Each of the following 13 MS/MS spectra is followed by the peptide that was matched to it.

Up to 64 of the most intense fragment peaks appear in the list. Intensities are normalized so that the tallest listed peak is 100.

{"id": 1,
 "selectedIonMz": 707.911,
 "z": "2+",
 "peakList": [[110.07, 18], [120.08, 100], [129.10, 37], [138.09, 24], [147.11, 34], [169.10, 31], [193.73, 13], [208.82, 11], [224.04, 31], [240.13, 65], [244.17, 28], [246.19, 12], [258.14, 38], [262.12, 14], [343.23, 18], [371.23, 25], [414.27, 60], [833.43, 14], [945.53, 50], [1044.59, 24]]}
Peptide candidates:
  VSALVLESTTPGLK: 90%
Theoretical neutral mass: 1413.8079 Da
Matched intensity: 59%
Cleavages seen: 5 of 13
Species: Bacillus subtilis
Neutral mass: 1413.807 Da
Peak labels: y1 = 147.11, y4 = 414.27, y9 = 945.53, y10 = 1044.59, b3 = 258.14, b4 = 371.23, y1-H2O = 129.10, b2-H2O = 169.10, b3-H2O = 240.13, a4 = 343.23

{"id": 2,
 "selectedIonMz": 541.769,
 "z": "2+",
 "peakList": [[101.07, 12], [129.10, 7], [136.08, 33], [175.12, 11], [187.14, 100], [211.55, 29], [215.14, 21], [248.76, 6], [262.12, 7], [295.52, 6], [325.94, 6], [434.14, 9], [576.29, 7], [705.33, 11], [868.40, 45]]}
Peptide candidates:
  TLYEQC[+71.0371]VR: 90%
Species: Bacillus subtilis
Neutral mass: 1081.523 Da
Peak labels: y1 = 175.12, y4 = 576.29, y5 = 705.33, y6 = 868.40, b2 = 215.14, a2 = 187.14, imm. Q = 101.07, imm. Y = 136.08

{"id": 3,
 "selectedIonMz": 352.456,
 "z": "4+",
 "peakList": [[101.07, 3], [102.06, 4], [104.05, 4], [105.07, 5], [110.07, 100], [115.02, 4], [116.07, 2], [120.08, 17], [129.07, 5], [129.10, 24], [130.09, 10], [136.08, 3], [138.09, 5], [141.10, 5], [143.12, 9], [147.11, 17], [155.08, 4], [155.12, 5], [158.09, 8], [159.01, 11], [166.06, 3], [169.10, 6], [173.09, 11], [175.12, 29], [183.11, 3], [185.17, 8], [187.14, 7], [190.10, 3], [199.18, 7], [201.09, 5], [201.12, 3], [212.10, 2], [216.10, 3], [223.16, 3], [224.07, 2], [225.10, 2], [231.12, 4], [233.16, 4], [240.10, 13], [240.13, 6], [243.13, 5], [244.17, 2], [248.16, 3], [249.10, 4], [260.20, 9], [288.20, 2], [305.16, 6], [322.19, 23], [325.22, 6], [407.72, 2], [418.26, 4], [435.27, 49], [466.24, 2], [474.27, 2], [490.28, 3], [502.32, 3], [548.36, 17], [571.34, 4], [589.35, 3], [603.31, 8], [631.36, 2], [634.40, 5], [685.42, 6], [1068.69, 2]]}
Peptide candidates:
  KAGIHSQHLLFR: 90%
Theoretical neutral mass: 1405.7943 Da
Matched intensity: 52%
Cleavages seen: 5 of 11
Species: Bacillus subtilis
Neutral mass: 1405.795 Da
Peak labels: y1 = 175.12, y2 = 322.19, y3 = 435.27, y4 = 548.36, y5 = 685.42, y1-NH3 = 158.09, y2-NH3 = 305.16, b2-NH3 = 183.11, b3-NH3 = 240.13, b3-H2O(2+) = 120.08, int AG = 129.07, int SQ = 216.10, int HS = 225.10, int IHSQ = 466.24, imm. Q = 101.07, imm. H = 110.07

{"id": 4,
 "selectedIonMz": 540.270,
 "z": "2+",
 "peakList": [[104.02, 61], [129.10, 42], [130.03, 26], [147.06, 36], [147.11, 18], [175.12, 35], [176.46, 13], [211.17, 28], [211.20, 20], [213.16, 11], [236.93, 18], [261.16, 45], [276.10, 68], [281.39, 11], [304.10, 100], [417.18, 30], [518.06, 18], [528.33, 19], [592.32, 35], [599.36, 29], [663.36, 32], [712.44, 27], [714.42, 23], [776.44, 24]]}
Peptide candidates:
  C[+71.0371]ELAAAM[+15.9949]KR: 90%
Species: Gallus gallus
Neutral mass: 1078.525 Da
Peak labels: y1 = 175.12, y5 = 592.32, y6 = 663.36, y7 = 776.44, b2 = 304.10, b3 = 417.18, y5-CH4SO = 528.33, y6-CH4SO = 599.36, y7-CH4SO = 712.44, a1 = 147.06, a2 = 276.10

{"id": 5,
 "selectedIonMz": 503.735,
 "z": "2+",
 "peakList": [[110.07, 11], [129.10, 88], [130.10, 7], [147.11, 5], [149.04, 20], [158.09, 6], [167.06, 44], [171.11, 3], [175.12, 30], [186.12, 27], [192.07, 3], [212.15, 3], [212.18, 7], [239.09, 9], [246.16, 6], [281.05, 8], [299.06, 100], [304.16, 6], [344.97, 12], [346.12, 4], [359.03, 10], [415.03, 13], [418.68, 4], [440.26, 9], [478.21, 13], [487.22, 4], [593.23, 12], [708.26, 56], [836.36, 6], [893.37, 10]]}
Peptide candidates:
  LGKDDC[+71.0371]ER: 90%
Species: Bacillus subtilis
Neutral mass: 1005.455 Da
Peak labels: y1 = 175.12, y2 = 304.16, y3 = 478.21, y4 = 593.23, y5 = 708.26, y6 = 836.36, y6(2+) = 418.68, y7 = 893.37, b2 = 171.11, y1-NH3 = 158.09, y5-NH3(2+) = 346.12

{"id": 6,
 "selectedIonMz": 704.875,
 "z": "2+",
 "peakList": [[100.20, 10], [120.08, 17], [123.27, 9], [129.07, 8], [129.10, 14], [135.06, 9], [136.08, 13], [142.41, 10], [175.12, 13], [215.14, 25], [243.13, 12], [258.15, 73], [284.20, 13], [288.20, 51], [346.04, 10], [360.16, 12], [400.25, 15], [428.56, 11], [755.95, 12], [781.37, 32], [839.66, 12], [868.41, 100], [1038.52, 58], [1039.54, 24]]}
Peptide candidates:
  SGLLGISGFSSDLR: 90%
Theoretical neutral mass: 1407.7358 Da
Matched intensity: 58%
Cleavages seen: 5 of 13
Species: Bacillus subtilis
Neutral mass: 1407.735 Da
Peak labels: y1 = 175.12, y2 = 288.20, y8 = 868.41, y10 = 1038.52, b3 = 258.15, int GLL = 284.20, imm. F = 120.08

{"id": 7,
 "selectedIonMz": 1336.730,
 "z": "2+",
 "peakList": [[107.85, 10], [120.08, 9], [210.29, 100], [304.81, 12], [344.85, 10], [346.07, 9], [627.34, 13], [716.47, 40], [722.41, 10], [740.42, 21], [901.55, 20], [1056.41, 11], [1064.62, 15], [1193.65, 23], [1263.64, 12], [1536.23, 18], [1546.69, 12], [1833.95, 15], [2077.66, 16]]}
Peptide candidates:
  GEIVEVLVENGQLVEYGQPLFLVK: 90%
Theoretical neutral mass: 2671.4473 Da
Matched intensity: 44%
Cleavages seen: 7 of 23
Species: Bacillus subtilis
Neutral mass: 2671.445 Da
Peak labels: y6 = 716.47, y8 = 901.55, y9 = 1064.62, y10 = 1193.65, y16 = 1833.95, b6 = 627.34, b7 = 740.42, b7-H2O = 722.41, imm. F = 120.08

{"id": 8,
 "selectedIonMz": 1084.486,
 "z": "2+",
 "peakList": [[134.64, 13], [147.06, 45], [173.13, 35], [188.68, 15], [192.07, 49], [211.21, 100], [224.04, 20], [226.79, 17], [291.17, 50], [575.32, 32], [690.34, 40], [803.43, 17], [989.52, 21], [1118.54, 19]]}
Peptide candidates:
  TVC[+71.0371]EENATMEWIDGNIGSK: 90%
Species: Bacillus subtilis
Neutral mass: 2166.957 Da
Peak labels: y3 = 291.17, y6 = 575.32, y7 = 690.34, y8 = 803.43, y9 = 989.52, y10 = 1118.54, a2 = 173.13

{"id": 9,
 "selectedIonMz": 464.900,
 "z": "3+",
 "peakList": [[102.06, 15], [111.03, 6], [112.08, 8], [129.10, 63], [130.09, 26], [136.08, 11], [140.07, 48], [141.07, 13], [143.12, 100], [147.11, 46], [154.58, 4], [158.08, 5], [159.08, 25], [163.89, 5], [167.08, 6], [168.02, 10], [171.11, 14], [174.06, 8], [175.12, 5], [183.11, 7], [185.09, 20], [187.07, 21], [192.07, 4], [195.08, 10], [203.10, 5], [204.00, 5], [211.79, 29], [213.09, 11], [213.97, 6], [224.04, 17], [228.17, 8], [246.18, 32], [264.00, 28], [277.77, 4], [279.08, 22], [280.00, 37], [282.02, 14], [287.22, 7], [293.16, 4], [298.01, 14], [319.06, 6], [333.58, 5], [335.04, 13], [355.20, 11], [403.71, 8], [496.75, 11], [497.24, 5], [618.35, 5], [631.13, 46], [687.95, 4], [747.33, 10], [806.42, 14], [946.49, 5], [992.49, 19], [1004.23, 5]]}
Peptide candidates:
  ETGIGESTKDEVK: 90%
Theoretical neutral mass: 1391.6780 Da
Matched intensity: 30%
Cleavages seen: 5 of 12
Species: Bacillus subtilis
Neutral mass: 1391.678 Da
Peak labels: y1 = 147.11, y2 = 246.18, y5 = 618.35, y7 = 806.42, y7(2+) = 403.71, y9 = 992.49, y9(2+) = 496.75, y1-H2O = 129.10, y1-NH3 = 130.09, y2-H2O = 228.17, b2-H2O = 213.09, a1 = 102.06, a2 = 203.10

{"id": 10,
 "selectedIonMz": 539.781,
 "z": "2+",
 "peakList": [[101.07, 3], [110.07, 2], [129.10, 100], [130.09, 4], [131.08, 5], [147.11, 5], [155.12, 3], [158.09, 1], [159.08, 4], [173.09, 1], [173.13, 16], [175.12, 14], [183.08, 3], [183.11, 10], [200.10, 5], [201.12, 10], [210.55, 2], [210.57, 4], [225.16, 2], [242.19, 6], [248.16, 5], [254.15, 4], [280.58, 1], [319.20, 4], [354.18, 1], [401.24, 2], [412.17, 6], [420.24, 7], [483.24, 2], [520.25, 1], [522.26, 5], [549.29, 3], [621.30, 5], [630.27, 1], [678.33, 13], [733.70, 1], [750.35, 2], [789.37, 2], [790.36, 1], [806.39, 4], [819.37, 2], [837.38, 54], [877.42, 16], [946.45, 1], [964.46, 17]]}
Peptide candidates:
  IKSETMVDR: 99%
Theoretical neutral mass: 1077.5488 Da
Matched intensity: 25%
Cleavages seen: 6 of 8
Species: Bacillus subtilis
Neutral mass: 1077.547 Da
Peak labels: y1 = 175.12, y4 = 520.25, y5 = 621.30, y6 = 750.35, y7 = 837.38, y8(2+) = 483.24, b2 = 242.19, y1-NH3 = 158.09, y7-H2O = 819.37, b2-NH3 = 225.16
Likely co-fragmented peptide: LSAQEETATK (2+, m/z 539.27): y1 = 147.11, b2 = 201.12, y2 = 248.16, y3 = 319.20, y4 = 420.24, y5 = 549.29, y6 = 678.33, y7 = 806.39, y8 = 877.42, y9 = 964.46

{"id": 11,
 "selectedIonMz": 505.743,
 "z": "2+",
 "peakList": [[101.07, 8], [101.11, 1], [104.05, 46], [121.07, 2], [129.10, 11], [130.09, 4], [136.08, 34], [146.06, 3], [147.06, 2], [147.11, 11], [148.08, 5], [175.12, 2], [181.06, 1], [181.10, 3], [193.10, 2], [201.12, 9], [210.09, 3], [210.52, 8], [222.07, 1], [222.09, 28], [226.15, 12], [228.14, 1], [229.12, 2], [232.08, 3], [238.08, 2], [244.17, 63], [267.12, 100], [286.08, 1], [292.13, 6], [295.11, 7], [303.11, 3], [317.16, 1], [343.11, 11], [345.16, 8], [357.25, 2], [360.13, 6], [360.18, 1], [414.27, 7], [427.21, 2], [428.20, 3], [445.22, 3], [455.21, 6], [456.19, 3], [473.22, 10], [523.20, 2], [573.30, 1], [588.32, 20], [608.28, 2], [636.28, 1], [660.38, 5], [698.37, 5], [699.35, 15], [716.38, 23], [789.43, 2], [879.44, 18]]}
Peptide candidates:
  MYQC[+71.0371]GLPK: 90%
Species: Bacillus subtilis
Neutral mass: 1009.471 Da
Peak labels: y1 = 147.11, y2 = 244.17, y3 = 357.25, y4 = 414.27, y5 = 588.32, y6 = 716.38, y7 = 879.44, b2 = 295.11, y1-H2O = 129.10, y1-NH3 = 130.09, y2-H2O = 226.15, y6-NH3 = 699.35, a2 = 267.12, int C[+71.0371]G = 232.08, int YQ = 292.13, int QC[+71.0371] = 303.11, int C[+71.0371]GL = 345.16, int QC[+71.0371]G = 360.13, int QC[+71.0371]GL = 473.22, int YQC[+71.0371]G = 523.20, imm. Q = 101.07, imm. K = 101.11, imm. M = 104.05, imm. Y = 136.08

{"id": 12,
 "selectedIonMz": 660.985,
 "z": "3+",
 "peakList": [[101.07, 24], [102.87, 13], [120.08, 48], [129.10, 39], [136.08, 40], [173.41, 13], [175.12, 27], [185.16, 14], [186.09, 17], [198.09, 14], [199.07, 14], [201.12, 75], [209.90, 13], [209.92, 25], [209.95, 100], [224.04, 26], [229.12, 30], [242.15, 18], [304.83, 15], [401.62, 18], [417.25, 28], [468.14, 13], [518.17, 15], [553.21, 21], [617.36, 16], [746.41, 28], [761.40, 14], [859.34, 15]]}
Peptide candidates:
  DLVENYASEDVESIIER: 90%
Theoretical neutral mass: 1979.9324 Da
Matched intensity: 33%
Cleavages seen: 5 of 16
Species: Bacillus subtilis
Neutral mass: 1979.933 Da
Peak labels: y1 = 175.12, y3 = 417.25, y5 = 617.36, y6 = 746.41, b2 = 229.12, a2 = 201.12, imm. Y = 136.08

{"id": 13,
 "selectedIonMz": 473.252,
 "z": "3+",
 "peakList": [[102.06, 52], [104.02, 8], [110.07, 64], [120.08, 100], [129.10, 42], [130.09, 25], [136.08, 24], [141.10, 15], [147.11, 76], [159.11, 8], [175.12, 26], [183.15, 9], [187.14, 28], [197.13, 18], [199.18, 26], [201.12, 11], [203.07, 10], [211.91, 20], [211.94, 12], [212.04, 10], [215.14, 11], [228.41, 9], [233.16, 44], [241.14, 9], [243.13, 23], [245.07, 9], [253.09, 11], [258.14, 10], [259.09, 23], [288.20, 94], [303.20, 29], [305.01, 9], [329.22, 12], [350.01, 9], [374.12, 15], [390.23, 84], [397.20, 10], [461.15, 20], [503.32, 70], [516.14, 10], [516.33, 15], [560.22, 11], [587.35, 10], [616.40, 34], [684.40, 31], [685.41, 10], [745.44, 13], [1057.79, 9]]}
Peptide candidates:
  VSDEELEIISGVK: 99%
Theoretical neutral mass: 1416.7348 Da
Matched intensity: 40%
Cleavages seen: 7 of 12
Species: Bacillus subtilis
Neutral mass: 1416.734 Da
Peak labels: y1 = 147.11, y3 = 303.20, y4 = 390.23, y5 = 503.32, y6 = 616.40, y7 = 745.44, b5 = 560.22, y1-H2O = 129.10, y1-NH3 = 130.09, a2 = 159.11, int ISG = 258.14, int DEE = 374.12, int SDEE = 461.15, imm. E = 102.06

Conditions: The sample under study is from Bacillus subtilis subsp. subtilis str. 168. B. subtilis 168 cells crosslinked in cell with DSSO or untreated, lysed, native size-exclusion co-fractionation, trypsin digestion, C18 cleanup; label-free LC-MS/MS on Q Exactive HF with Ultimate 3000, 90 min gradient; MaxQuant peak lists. The sample was digested using trypsin.